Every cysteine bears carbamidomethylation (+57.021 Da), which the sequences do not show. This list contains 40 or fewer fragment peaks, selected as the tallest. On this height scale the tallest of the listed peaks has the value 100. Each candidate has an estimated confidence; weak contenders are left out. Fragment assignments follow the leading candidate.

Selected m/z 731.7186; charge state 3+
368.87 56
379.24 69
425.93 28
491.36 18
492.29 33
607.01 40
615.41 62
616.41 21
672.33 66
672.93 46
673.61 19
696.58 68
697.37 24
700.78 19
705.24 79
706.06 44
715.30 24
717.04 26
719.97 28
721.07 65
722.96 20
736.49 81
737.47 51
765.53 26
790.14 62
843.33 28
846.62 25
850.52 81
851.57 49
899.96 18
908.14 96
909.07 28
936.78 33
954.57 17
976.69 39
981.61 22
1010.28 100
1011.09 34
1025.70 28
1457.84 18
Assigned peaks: y3 +GFR (379.24) | y4 +L (492.29) | y6 +PF (736.49) | y6²⁺ (368.87) | y7 +N (850.52) | y7²⁺ (425.93) | y8 +M (981.61) | y8²⁺ (491.36) | y13²⁺ (790.14) | y14²⁺ +L (846.62) | y16²⁺ +PY (976.69) | b5 (615.41) | b8 +PLE (954.57) | b10²⁺ +EE (607.01) | b11²⁺ +M (672.33) | b12 +N (1457.84) | b15²⁺ +PFL (908.14) | b16²⁺ +G (936.78) | b17²⁺ +F (1010.28) | b5 iso1 (616.41)
Likeliest peptide: KLPYLPLEEEMNPFLGFR
Est. probability: 0.99
Modified residues: none; Error: -0.0 ppm; Bonds covered: 11 of 17; Observed mass: 2192.134 Da; Residues whose order the peaks leave open: K1-L2, P3-Y4, P6-E8, P13-F14

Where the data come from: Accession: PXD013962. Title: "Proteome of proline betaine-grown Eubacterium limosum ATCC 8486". Sampled organism(s): Eubacterium limosum. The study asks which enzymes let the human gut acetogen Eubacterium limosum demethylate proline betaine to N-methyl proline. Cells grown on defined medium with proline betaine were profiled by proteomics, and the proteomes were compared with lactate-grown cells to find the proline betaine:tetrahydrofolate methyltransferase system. Sample details: strain: ATCC 8486; material: cells; medium: defined medium with 50 mM proline betaine; treatment: growth substrate proline betaine. Enzymatic digestion was performed using trypsin. Acquired on Orbitrap Fusion. Low-resolution MS/MS; allow 0.5 m/z on fragment masses.